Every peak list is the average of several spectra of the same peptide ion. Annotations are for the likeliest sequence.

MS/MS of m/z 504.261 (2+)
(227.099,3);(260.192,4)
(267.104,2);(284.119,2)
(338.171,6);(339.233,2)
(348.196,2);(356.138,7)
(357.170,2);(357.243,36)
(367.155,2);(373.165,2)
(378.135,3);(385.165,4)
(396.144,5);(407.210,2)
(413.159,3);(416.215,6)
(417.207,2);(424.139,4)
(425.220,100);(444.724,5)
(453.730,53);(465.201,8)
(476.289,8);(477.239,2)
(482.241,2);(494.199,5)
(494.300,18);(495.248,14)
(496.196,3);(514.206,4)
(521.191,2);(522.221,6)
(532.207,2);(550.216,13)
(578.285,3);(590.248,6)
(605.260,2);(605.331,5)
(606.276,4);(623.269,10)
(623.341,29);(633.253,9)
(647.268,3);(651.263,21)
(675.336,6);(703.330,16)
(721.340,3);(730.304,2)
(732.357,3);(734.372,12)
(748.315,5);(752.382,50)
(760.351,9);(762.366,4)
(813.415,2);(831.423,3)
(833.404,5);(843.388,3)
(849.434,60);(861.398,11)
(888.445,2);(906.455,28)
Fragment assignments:
227.099 int(PE)
260.192 y2
267.104 int(EH)
284.119 int(GPE)
339.233 y3-H2O
348.196 int(HPI)
356.138 int(PEE)
357.170 a4
357.243 y3
367.155 b4-H2O
378.135 int(EEH-H2O)
385.165 b4
396.144 int(EEH)
413.159 int(GPEE)
416.215 y7-H2O^2
425.220 y7^2
444.724 y8-H2O^2
453.730 y8^2
476.289 y4-H2O
477.239 int(EHPI)
494.300 y4
495.248 precursor-H2O^2
496.196 b5-H2O
514.206 b5
590.248 int(PEEHP)
605.331 y5-H2O
623.269 a6
623.341 y5
633.253 b6-H2O
651.263 b6
703.330 int(PEEHPI)
730.304 b7-H2O
734.372 y6-H2O
748.315 b7
752.382 y6
831.423 y7-H2O
833.404 a8
843.388 b8-H2O
849.434 y7
861.398 b8
888.445 y8-H2O
906.455 y8
ID: TGPEEHPIK [99%]
Chemical formula: C44H70N12O15
Calculated monoisotopic mass: 1006.5084 Da
Share of listed intensity explained: 86%
Order not fixed by the main ion series: none

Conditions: Species: Zea mays. Precursor fragmentation: CID.